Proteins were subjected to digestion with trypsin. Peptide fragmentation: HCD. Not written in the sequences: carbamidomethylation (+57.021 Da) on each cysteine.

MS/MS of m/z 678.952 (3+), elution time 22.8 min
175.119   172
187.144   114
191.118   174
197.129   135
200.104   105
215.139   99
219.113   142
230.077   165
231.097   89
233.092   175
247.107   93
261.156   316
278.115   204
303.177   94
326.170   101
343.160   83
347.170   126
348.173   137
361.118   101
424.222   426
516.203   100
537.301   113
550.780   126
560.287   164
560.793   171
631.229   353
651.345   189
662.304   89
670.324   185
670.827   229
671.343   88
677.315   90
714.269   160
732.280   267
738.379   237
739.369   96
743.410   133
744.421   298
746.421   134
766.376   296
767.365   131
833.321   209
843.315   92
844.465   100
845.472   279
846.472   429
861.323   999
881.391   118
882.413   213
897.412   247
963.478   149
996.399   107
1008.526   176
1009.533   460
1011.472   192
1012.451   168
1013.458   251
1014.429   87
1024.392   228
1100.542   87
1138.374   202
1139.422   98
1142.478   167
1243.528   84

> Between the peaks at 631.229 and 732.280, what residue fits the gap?
The distance between the peaks is 101.051, which fits the residue mass of threonine (T), 101.048.

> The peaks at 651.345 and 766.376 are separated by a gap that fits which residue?
The residue mass of aspartate (D) is 115.027, which matches the gap of 115.031.

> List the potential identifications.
{"DREDDTEYNMDNIYNK": "almost certain, 99%"}

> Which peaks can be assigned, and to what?
261.156 y2, 424.222 y3, 537.301 y4, 651.345 y5, 326.170 y5^2+, 766.376 y6, 897.412 y7, 1011.472 y8, 516.203 b4, 631.229 b5, 732.280 b6, 861.323 b7, 1024.392 b8, 714.269 b6-H2O, 843.315 b7-H2O, 343.160 internal DNI, 361.118 internal NMD

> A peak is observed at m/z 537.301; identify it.
m/z 537.301 is identified as y4, representing the last 4 residues (IYNK), charge 1+.

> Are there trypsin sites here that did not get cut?
No cut occurred after R2, so the count is 1.

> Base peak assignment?
m/z: 861.323 | Ion: b7 | Description: the first 7 residues (DREDDTE), charge 1+

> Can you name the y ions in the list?
y2, y3, y4, y5, y6, y7 and y8.